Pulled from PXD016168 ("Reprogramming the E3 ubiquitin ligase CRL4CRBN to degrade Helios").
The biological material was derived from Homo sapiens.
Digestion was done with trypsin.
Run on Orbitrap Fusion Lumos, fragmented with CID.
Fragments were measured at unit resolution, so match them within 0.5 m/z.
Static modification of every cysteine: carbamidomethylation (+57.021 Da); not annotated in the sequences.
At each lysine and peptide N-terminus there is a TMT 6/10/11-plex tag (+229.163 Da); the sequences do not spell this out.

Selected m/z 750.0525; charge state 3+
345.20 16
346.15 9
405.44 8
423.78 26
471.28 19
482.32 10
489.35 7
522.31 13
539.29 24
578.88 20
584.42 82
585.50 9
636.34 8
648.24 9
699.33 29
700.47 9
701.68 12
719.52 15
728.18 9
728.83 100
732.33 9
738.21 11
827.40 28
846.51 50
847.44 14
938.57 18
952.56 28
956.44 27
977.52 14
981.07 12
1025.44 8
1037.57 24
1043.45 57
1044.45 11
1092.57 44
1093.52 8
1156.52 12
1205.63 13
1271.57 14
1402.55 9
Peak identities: 345.20 y3+; 482.32 y4+; 539.29 y5+; 699.33 y6+; 827.40 y7+; 956.44 y8+; 1043.45 y9+; 1156.52 y10+; 578.88 y10++; 1271.57 y11+; 636.34 y11++; 1402.55 y12+; 701.68 y12++; 471.28 b3+; 584.42 b4+; 846.51 b6+; 977.52 b7+; 489.35 b7++; 1092.57 b8+; 1205.63 b9+; 952.56 b15++; 981.07 b16++; 1037.57 b17++; 1025.44 y9-H2O+; 522.31 y9++ or y5-NH3+; 585.50 b4+ M+1; 700.47 y6+ M+1; 847.44 b6+ M+1; 1044.45 y9+ M+1; 1093.52 b8+ M+1
Peptide candidates:
* AAVLYVMDLSEQCGHGLR 99%
PTMs: only the fixed ones; Formula: C94[13C]4H159N26[15N]O29S2; Mass error: +0.6 ppm; Cleavages seen: 14 of 17; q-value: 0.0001; Protein: GTP-binding protein 4 (GTPBP4, Q9BZE4); Residues whose order the peaks leave open: A1-V3, Y5-V6